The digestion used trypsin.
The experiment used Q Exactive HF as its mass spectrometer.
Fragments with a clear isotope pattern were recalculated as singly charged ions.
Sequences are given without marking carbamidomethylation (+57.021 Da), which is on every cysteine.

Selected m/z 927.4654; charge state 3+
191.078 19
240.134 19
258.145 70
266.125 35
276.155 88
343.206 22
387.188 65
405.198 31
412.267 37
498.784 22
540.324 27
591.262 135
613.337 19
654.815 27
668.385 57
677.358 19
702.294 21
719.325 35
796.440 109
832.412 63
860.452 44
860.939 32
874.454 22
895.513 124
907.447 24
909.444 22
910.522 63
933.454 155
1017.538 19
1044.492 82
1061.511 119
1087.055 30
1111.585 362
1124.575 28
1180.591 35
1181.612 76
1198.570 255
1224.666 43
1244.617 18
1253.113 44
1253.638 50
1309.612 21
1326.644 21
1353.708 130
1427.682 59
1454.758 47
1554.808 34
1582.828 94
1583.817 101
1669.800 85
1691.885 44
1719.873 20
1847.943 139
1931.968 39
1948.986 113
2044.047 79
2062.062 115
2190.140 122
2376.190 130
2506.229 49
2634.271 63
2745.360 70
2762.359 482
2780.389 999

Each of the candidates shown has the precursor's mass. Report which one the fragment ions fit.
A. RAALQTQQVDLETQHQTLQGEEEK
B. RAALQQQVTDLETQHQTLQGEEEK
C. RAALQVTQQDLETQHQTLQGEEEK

RAALQQQVTDLETQHQTLQGEEEK (B). The number of matched b and y ions is 29 for A, 32 for B and 29 for C.

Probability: 99%
Peak assignments: 258.145 (y2-H2O), 266.125 (internal QH), 276.155 (y2), 387.188 (y3-H2O), 405.198 (y3), 412.267 (b4), 498.784 (b9^2), 540.324 (b5), 591.262 (y5), 654.815 (y11-H2O^2), 668.385 (b6), 677.358 (b12^2), 702.294 (y6-NH3), 719.325 (y6), 796.440 (b7), 832.412 (y7), 860.452 (b15^2), 895.513 (b8), 933.454 (y8), 1044.492 (y9-NH3), 1061.511 (y9), 1087.055 (b19-NH3^2), 1111.585 (b10), 1198.570 (y10), 1224.666 (b11), 1244.617 (b22-NH3^2), 1253.113 (b22^2), 1309.612 (y11-NH3), 1326.644 (y11), 1353.708 (b12), 1427.682 (y12), 1454.758 (b13), 1582.828 (b14), 1669.800 (y14), 1691.885 (a15), 1719.873 (b15), 1847.943 (b16), 1931.968 (b17-NH3), 1948.986 (b17), 2044.047 (b18-H2O), 2062.062 (b18), 2190.140 (b19), 2376.190 (b21), 2634.271 (b23), 2780.389 (parent)